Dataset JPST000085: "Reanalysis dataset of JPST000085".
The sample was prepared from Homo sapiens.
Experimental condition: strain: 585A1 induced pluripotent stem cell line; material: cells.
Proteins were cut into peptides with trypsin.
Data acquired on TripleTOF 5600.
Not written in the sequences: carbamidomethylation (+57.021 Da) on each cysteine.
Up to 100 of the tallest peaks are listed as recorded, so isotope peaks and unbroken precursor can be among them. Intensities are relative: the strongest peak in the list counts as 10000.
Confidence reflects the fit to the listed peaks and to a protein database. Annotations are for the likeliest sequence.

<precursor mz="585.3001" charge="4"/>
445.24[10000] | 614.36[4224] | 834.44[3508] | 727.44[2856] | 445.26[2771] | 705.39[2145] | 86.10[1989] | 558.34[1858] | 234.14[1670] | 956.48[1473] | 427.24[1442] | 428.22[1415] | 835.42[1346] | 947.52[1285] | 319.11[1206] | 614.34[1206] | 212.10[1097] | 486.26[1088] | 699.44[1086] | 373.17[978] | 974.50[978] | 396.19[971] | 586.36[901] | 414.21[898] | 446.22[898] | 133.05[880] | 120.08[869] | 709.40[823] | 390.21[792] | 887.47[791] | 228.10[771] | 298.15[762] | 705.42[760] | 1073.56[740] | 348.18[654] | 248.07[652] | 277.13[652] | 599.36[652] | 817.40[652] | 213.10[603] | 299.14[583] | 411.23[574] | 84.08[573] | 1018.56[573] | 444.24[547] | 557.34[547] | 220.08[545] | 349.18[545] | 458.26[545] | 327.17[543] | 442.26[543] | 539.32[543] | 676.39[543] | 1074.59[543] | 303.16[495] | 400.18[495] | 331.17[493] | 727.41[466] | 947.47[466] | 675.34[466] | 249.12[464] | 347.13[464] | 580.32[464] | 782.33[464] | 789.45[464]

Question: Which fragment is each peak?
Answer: 234.14 y(2), 348.18 y(3), 445.24 y(4), 705.39 y(6), 834.44 y(7), 947.52 y(8), 1018.56 y(9), 444.24 b(4), 614.34 b(6), 727.44 b(7), 887.47 b(8), 974.50 b(9), 1073.56 b(10), 817.40 b(15)^2+, 947.47 b(17)^2+, 427.24 y(4)-H2O, 428.22 y(4)-NH3, 539.32 b(5)-H2O, 956.48 b(9)-H2O, 699.44 a(7), 212.10 internal-PN, 248.07 internal-CS, 373.17 internal-DSLG, 84.08 imm K-NH3, 86.10 imm L/I

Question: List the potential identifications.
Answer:
* KLDSLGLCSVSCALEFIPNSK (confident, 99%)